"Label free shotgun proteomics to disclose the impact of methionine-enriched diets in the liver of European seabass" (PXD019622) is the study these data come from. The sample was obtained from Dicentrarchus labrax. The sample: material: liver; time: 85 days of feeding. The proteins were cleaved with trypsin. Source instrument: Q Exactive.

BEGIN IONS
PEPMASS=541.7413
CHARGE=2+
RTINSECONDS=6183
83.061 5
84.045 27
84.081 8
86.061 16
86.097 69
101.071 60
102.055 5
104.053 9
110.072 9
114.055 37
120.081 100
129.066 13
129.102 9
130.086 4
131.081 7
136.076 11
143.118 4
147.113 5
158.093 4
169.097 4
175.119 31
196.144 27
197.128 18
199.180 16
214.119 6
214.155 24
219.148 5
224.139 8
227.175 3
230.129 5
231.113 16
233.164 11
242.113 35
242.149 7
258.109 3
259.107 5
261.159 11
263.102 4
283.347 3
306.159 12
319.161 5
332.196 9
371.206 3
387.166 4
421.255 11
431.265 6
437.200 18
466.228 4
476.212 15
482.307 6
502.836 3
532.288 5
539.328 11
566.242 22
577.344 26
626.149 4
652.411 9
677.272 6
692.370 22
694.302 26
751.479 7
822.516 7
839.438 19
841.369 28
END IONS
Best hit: (ac)-AQFQEMMR (near certain, 99%)
PTMs: acetylation on the N-terminus
Chemical formula: C45H71N13O14S2
Mass error: -0.4 ppm
Cleavages seen: 7 of 7
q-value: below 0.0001
From protein: UTP--glucose-1-phosphate uridylyltransferase (ugp2b, A0A8C4FEI9)
Residues: 2-9
Peak assignments: 84.045 (immonium E-H2O); 86.061 (a1); 101.071 (immonium Q); 102.055 (immonium E); 104.053 (immonium M); 114.055 (b1); 120.081 (immonium F); 158.093 (y1-NH3); 175.119 (y1); 214.119 (a2); 242.113 (b2); 306.159 (y2); 437.200 (y3); 476.212 (y7-H2O++); 566.242 (y4); 677.272 (y5-NH3); 694.302 (y5); 841.369 (y6)